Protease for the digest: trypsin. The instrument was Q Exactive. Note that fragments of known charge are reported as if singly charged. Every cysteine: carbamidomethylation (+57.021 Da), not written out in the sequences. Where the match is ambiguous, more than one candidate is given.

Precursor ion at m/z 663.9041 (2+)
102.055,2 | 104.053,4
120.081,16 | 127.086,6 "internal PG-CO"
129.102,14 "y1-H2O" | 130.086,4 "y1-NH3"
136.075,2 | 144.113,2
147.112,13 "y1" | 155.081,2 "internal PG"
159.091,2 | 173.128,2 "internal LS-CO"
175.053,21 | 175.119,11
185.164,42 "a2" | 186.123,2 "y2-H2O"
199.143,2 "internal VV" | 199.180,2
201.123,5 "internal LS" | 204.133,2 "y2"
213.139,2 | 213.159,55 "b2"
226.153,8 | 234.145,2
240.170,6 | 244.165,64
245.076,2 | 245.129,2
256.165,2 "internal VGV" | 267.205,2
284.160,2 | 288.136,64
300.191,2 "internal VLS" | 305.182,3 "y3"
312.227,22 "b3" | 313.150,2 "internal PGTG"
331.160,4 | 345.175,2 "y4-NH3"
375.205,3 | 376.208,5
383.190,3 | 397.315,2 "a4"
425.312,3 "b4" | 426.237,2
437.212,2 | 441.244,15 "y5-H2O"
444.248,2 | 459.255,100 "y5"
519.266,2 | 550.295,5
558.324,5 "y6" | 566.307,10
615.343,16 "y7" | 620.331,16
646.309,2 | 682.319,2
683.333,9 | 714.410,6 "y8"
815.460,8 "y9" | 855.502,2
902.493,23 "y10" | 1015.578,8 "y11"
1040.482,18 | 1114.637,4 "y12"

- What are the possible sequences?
  1) LVVLSTVGVPGTGK (99%)

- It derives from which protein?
  Up-regulator of cell proliferation (URGCP, Q8TCY9), residues 692 to 705.

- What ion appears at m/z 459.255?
  The peak at m/z 459.255 is the ion y5, which here means the last 5 residues (PGTGK), charge 1+.

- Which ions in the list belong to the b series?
  b2, b3 and b4.